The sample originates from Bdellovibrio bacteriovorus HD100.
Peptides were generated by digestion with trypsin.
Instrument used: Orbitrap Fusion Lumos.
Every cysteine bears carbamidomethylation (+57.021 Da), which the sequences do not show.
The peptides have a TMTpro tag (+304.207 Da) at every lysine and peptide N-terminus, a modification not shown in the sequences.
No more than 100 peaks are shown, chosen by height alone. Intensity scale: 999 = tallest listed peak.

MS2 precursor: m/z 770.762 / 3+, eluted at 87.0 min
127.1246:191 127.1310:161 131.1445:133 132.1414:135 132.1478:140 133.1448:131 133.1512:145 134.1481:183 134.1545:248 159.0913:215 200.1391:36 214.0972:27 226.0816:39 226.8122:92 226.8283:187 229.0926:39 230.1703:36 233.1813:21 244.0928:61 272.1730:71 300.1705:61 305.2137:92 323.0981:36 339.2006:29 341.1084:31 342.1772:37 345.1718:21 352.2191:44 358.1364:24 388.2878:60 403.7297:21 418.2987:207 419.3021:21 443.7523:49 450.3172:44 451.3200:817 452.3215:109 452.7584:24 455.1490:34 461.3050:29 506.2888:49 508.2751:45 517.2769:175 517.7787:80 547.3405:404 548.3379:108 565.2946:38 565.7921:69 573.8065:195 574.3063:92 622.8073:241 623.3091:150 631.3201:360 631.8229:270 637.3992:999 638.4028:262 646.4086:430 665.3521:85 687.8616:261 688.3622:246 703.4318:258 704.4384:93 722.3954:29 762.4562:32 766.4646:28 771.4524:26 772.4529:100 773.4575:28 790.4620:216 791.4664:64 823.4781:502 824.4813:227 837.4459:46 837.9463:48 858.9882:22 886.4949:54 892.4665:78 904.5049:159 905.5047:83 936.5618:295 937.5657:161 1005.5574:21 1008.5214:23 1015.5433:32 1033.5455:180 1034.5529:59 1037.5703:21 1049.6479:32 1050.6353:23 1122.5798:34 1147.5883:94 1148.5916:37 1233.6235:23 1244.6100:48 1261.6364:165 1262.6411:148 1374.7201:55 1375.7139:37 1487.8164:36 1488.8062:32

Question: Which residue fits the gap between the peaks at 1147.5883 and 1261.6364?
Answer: The observed gap, 114.0481, agrees with the residue mass of asparagine (N), 114.0429.

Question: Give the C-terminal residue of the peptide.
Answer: Lysine (K)

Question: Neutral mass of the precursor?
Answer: The value is 2309.264 Da, the product of (m/z − 1.00728) and 3.

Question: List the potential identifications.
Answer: LEVGSNENNILWWK
Estimated probability: 0.99

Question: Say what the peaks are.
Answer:
| m/z | ion |
|---|---|
| 127.1246 | reporter |
| 127.1310 | reporter |
| 131.1445 | reporter |
| 132.1414 | reporter |
| 132.1478 | reporter |
| 133.1448 | reporter |
| 133.1512 | reporter |
| 134.1481 | reporter |
| 134.1545 | reporter |
| 159.0913 | Imm-W |
| 226.0816 | internal-NE-H2O |
| 229.0926 | internal-NN |
| 244.0928 | internal-NE |
| 300.1705 | internal-LW |
| 305.2137 | whole tag |
| 342.1772 | internal-NNI |
| 358.1364 | internal-NEN |
| 403.7297 | y3-NH3^2+ |
| 418.2987 | b1 |
| 419.3021 | b1 iso1 |
| 451.3200 | y1 |
| 452.3215 | y1 iso1 |
| 547.3405 | b2 |
| 637.3992 | y2 |
| 638.4028 | y2 iso1 |
| 646.4086 | b3 |
| 703.4318 | b4 |
| 704.4384 | b4 iso1 |
| 772.4529 | b5-H2O |
| 773.4575 | b5-H2O iso1 |
| 790.4620 | b5 |
| 791.4664 | b5 iso1 |
| 823.4781 | y3 |
| 824.4813 | y3 iso1 |
| 886.4949 | b6-H2O |
| 904.5049 | b6 |
| 905.5047 | b6 iso1 |
| 936.5618 | y4 |
| 937.5657 | y4 iso1 |
| 1005.5574 | a7 |
| 1015.5433 | b7-H2O |
| 1033.5455 | b7 |
| 1034.5529 | b7 iso1 |
| 1049.6479 | y5 |
| 1147.5883 | b8 |
| 1148.5916 | b8 iso1 |
| 1244.6100 | b9-NH3 |
| 1261.6364 | b9 |
| 1262.6411 | b9 iso1 |
| 1374.7201 | b10 |
| 1375.7139 | b10 iso1 |

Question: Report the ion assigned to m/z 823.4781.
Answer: The ion y3 accounts for m/z 823.4781: the last 3 residues (WWK), charge 1+.

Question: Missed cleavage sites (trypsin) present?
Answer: There are none.